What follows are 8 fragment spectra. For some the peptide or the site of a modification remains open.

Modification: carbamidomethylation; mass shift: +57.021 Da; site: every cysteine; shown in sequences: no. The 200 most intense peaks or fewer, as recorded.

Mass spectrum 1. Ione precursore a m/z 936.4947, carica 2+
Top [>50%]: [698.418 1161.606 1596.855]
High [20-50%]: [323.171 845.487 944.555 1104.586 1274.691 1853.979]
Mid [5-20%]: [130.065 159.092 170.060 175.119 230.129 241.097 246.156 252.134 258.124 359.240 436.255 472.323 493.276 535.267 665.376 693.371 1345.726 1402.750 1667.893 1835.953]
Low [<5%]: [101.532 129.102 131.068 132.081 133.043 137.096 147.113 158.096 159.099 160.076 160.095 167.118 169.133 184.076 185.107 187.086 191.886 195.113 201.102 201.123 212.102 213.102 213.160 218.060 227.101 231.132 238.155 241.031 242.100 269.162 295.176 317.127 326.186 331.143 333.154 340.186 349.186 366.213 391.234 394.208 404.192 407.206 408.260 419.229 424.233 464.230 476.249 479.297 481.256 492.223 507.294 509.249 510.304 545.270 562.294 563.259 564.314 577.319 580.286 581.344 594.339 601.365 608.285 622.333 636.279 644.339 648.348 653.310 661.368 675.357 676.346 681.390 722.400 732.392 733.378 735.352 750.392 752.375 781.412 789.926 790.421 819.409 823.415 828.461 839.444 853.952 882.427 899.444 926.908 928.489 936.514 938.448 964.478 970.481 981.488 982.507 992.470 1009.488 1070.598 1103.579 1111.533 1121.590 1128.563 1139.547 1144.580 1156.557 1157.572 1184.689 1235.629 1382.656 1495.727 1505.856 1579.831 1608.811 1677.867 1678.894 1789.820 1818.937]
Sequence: none found

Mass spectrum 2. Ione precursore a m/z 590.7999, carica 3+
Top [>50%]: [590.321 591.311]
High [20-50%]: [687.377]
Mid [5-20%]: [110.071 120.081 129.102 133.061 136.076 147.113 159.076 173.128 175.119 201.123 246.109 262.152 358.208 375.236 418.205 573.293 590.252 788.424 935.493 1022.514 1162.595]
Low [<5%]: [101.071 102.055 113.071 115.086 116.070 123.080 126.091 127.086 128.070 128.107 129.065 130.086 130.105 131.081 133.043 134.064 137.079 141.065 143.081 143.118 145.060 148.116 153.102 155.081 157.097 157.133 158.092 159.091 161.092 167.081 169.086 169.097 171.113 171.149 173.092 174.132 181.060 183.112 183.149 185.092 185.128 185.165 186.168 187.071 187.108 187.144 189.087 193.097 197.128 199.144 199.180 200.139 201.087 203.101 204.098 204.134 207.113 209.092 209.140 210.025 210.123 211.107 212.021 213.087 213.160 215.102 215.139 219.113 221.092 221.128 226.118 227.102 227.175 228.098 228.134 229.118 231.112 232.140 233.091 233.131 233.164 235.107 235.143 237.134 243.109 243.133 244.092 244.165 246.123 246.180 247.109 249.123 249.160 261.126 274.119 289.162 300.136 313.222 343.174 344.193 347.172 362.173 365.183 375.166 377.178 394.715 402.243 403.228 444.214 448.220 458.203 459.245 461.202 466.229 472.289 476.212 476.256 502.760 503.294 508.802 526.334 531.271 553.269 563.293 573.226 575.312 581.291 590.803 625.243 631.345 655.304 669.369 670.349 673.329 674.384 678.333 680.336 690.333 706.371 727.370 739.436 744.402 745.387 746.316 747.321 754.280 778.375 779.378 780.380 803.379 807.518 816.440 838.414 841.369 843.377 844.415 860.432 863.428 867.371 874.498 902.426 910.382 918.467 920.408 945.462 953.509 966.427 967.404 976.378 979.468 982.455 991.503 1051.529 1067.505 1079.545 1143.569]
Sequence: unassigned

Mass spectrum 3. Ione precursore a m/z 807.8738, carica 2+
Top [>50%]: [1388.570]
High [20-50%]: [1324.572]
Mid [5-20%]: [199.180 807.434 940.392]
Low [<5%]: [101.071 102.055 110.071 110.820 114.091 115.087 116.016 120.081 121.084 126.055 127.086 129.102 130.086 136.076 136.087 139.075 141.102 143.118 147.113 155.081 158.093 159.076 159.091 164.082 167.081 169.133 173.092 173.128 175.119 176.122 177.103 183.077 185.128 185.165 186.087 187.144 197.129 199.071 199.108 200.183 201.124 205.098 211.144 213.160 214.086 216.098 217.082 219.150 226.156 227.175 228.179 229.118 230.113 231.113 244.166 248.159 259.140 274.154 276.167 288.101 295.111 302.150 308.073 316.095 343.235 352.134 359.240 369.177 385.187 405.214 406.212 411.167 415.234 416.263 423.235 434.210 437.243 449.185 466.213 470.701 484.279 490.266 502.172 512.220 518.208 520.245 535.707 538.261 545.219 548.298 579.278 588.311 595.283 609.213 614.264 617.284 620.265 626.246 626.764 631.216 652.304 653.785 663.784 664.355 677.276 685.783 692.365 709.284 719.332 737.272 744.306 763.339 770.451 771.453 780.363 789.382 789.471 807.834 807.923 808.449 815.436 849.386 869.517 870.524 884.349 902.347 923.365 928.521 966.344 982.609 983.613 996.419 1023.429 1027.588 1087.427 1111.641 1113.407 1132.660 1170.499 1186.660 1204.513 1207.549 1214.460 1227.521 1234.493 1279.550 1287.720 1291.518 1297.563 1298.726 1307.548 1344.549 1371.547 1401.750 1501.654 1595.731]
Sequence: no reliable match

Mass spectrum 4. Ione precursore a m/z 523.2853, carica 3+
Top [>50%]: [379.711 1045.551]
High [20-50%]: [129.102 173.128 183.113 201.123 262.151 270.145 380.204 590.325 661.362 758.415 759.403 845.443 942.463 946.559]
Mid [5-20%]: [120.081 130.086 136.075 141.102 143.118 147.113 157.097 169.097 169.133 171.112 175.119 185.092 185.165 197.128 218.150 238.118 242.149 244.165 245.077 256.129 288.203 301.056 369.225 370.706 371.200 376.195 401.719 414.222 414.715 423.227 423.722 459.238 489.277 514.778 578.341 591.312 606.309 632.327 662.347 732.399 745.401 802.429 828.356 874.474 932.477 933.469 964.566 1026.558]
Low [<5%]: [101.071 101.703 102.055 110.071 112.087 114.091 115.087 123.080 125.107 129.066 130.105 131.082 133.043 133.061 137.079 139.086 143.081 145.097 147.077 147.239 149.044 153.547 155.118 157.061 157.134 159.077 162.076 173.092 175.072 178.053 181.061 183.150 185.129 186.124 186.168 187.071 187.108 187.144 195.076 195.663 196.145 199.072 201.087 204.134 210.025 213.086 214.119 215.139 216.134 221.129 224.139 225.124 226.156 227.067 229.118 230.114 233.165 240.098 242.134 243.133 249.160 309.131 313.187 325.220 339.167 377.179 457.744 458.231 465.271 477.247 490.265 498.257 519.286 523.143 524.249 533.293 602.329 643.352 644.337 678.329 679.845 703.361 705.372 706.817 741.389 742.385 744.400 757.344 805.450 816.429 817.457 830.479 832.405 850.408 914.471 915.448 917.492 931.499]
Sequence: unidentified

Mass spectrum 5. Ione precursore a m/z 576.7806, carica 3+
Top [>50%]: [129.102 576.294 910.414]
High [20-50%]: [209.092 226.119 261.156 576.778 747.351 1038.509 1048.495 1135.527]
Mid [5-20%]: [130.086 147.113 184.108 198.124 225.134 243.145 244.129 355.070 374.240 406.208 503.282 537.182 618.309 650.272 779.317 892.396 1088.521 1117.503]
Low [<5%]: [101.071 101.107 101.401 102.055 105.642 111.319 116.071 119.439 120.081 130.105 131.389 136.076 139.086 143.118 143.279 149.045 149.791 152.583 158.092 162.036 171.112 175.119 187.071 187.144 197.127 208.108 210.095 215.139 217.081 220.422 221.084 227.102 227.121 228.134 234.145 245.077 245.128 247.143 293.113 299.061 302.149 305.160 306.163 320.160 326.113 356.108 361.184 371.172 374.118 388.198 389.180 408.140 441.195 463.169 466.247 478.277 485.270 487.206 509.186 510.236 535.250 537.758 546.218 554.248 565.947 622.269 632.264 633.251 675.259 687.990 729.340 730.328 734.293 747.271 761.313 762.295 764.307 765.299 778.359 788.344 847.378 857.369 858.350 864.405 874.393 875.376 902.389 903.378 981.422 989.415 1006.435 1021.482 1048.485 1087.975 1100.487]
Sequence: not identified

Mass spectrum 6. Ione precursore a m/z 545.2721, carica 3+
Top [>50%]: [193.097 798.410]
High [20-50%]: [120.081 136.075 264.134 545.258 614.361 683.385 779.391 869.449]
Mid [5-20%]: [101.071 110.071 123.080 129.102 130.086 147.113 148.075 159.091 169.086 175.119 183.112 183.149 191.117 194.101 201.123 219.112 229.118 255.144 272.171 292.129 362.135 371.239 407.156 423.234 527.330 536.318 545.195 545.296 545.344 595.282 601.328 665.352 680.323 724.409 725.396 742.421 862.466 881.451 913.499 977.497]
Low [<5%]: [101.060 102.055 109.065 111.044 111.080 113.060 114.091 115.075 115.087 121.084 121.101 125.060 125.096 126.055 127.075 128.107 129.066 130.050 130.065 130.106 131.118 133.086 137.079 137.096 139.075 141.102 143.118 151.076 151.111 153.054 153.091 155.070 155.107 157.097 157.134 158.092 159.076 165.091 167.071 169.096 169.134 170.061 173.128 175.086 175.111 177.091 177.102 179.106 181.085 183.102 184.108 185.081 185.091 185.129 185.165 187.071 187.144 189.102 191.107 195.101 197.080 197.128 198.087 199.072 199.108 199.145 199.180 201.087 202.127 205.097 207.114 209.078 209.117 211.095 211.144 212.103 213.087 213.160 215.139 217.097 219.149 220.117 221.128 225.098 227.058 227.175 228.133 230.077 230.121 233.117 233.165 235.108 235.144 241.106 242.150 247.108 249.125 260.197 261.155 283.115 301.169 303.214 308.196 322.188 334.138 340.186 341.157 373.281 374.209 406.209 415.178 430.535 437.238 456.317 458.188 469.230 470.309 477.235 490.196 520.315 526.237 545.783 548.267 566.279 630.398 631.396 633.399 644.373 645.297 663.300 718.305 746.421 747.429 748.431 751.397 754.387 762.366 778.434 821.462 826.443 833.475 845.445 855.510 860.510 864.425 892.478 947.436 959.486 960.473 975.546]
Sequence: no confident match

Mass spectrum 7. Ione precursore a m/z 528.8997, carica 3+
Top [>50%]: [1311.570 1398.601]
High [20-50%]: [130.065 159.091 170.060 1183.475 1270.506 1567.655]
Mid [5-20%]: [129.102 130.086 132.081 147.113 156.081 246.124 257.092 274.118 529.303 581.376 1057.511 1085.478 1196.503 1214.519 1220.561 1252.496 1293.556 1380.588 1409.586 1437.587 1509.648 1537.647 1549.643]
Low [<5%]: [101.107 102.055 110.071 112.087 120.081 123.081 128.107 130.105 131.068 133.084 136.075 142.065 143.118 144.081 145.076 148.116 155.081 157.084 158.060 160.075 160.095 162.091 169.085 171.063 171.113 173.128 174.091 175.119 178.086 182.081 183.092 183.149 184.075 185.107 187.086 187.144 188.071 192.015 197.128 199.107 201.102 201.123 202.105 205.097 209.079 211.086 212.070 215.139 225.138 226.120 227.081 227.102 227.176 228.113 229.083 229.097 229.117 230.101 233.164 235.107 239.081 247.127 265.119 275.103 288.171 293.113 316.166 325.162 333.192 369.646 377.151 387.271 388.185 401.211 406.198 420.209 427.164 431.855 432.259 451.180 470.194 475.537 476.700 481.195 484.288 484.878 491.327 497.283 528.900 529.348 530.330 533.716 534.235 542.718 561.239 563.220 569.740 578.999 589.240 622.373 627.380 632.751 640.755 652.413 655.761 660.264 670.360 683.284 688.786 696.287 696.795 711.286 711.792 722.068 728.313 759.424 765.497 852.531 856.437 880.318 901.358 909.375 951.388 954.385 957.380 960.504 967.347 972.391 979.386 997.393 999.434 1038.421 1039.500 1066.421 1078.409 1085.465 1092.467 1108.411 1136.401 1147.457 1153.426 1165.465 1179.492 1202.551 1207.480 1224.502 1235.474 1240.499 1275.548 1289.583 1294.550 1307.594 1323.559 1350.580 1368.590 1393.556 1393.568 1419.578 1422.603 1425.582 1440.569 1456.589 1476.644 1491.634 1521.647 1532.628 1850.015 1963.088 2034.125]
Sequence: WSGASDM[Oxidation]SIDLSGDK
Assignment confidence: about even, 55%
Peaks accounted for: y(1) at 147.113 | y(13) at 1311.570 | y(14) at 1398.601 | b(2) at 274.118 | b(9) at 951.388 | b(10) at 1066.421 | b(11) at 1179.492 | b(13) at 1323.559 | y(1)-H2O at 129.102 | y(1)-NH3 at 130.086 | y(4)-H2O at 388.185 | y(13)-H2O at 1293.556 | y(14)-H2O at 1380.588 | a(2) at 246.124 | a(10) at 1038.421 | precursor^3 at 528.900 | immonium K at 101.107 | immonium W at 159.091 | y(1)-H2O M+1 at 130.105 | y(1) M+1 at 148.116 | immonium W M+1 at 160.095 | a(2) M+1 at 247.127 | y(13)-H2O M+1 at 1294.550

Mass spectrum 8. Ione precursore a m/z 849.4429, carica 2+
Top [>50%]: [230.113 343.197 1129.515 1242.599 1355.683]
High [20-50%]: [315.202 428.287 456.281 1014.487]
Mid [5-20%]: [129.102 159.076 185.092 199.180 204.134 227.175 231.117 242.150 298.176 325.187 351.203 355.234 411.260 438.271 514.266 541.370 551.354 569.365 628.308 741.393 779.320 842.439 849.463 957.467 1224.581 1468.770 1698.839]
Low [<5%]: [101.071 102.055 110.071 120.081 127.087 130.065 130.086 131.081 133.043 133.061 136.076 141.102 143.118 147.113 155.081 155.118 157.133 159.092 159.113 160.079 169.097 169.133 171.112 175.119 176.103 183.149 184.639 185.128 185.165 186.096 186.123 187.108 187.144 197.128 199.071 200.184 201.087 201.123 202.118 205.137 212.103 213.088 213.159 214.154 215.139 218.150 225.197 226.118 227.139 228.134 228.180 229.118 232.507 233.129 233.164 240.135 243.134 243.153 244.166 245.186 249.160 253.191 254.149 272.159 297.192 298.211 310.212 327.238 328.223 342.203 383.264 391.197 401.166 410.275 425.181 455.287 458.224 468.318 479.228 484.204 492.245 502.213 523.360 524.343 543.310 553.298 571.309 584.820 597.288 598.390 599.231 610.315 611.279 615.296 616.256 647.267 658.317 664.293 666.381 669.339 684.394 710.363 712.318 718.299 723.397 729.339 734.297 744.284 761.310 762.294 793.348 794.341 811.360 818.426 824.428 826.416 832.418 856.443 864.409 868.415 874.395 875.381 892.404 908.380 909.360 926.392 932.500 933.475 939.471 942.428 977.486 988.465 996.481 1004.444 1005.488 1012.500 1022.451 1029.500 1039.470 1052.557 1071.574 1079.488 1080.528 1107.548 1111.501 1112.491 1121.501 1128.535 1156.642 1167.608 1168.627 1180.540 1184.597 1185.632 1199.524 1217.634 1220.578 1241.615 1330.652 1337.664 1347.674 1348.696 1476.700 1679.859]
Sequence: unassigned

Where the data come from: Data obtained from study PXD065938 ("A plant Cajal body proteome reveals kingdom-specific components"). Sample source (organism): Nicotiana benthamiana. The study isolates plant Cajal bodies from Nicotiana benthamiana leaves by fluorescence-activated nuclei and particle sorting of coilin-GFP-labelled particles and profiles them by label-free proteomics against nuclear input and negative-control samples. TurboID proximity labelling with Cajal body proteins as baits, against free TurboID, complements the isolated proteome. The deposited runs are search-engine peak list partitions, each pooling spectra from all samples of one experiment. Digested with trypsin. Note that fragments of known charge are reported as if singly charged.